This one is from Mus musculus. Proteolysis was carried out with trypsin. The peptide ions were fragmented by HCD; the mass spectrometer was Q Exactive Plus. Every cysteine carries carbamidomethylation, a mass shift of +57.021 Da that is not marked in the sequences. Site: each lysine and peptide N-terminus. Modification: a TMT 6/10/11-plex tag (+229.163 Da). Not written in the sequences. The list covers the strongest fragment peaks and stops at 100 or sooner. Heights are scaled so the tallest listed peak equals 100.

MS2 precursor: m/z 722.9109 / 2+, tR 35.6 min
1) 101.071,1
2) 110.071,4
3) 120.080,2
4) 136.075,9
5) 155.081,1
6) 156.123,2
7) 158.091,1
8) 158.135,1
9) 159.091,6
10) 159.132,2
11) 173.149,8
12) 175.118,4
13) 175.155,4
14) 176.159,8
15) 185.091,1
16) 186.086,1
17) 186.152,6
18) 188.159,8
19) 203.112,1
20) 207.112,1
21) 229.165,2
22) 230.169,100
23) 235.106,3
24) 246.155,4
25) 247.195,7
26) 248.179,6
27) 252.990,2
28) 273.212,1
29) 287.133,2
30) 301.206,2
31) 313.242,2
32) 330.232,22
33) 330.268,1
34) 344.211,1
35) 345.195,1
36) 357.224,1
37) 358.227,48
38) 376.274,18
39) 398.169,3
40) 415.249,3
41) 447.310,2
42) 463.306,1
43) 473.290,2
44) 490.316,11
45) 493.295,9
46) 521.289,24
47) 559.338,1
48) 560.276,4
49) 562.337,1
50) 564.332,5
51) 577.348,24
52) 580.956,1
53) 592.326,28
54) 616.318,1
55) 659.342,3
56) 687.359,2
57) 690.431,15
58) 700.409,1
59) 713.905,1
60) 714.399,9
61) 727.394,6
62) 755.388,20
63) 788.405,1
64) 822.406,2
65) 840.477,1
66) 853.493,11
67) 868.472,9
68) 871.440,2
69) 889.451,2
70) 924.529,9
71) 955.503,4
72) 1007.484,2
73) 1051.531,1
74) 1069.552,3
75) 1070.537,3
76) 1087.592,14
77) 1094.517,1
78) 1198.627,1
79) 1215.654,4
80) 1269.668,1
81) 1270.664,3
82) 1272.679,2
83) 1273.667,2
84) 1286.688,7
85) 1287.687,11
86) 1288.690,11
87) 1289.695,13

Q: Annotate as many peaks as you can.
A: 376.274 (y1 +K) | 490.316 (y2 +N) | 577.348 (y3 +S) | 690.431 (y4 +L) | 853.493 (y5 +Y) | 924.529 (y6 +A) | 1087.592 (y7 +Y) | 358.227 (b1 +Q) | 521.289 (b2 +Y) | 592.326 (b3 +A) | 755.388 (b4 +Y) | 868.472 (b5 +L) | 955.503 (b6 +S) | 1069.552 (b7 +N) | 473.290 (y2-NH3) | 559.338 (y3-H2O) | 1051.531 (b7-H2O) | 330.232 (a1) | 493.295 (a2) | 564.332 (a3) | 727.394 (a4) | 840.477 (a5) | 713.905 (precursor-H2O 2+) | 714.399 (precursor-NH3 2+) | 207.112 (int. YA-CO) | 235.106 (int. YA) | 398.169 (int. YAY) | 101.071 (Q immonium) | 136.075 (Y immonium) | 230.169 (whole tag)

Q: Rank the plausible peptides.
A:
1) QYAYLSNK - secure

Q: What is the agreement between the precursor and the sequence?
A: The m/z calculates to 722.9137, so the error is -3.8 ppm.

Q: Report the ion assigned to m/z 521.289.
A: The signal at m/z 521.289 corresponds to b2, namely the first 2 residues (QY), charge 1+.

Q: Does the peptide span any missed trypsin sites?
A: Missed sites: 0.

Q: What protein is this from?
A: Transcriptional regulator Kaiso (Zbtb33, Q8BN78), residues 594 to 601.